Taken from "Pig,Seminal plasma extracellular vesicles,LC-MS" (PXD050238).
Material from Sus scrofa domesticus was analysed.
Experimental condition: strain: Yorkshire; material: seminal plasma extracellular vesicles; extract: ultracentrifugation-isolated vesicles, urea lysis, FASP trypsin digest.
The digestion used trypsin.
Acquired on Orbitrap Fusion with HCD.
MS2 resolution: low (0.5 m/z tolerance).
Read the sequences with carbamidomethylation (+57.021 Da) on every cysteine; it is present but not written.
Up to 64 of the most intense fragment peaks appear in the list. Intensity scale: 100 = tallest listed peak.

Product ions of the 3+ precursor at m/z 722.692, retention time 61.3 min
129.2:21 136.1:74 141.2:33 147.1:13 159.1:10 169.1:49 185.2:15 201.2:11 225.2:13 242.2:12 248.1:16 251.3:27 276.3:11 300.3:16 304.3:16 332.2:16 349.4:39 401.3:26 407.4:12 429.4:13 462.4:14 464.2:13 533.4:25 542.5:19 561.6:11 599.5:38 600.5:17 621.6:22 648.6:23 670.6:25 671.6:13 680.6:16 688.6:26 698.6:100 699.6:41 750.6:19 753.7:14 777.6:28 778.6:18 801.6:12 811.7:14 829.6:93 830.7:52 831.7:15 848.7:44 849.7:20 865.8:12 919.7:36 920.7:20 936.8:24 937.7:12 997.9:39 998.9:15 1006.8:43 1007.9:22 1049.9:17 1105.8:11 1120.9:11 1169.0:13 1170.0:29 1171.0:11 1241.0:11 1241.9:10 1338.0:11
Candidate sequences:
  HSGFLGVMPAYSAAEDALTTK: very high
Mods: none
Calculated monoisotopic mass: 2165.0463 Da
Matched intensity: 53%
Backbone bonds with an ion: 14 of 20
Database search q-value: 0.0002
Residues whose order the peaks leave open: H1-S2, G3-F4, A10-Y11, D16-A17, T19-K21
Fragment matches:
ion	m/z
y(3)	349.4
y(4)	462.4
y(6)	648.6
y(7)	777.6
y(8)	848.7
y(9)	919.7
y(10)	1006.8
y(12)	1241.0
y(13)	1338.0
b(2)	225.2
b(4)	429.4
b(5)	542.5
b(6)	599.5
b(7)	698.6
b(8)	829.6
b(9)++	464.2
b(7)-H2O	680.6
b(8)-H2O	811.7
a(7)	670.6
a(8)	801.6
b(6) 13C	600.5
b(7) 13C	699.6
y(7) 13C	778.6
b(8) 13C	830.7
y(8) 13C	849.7
y(9) 13C	920.7
y(10) 13C	1007.9
y(12) 13C	1241.9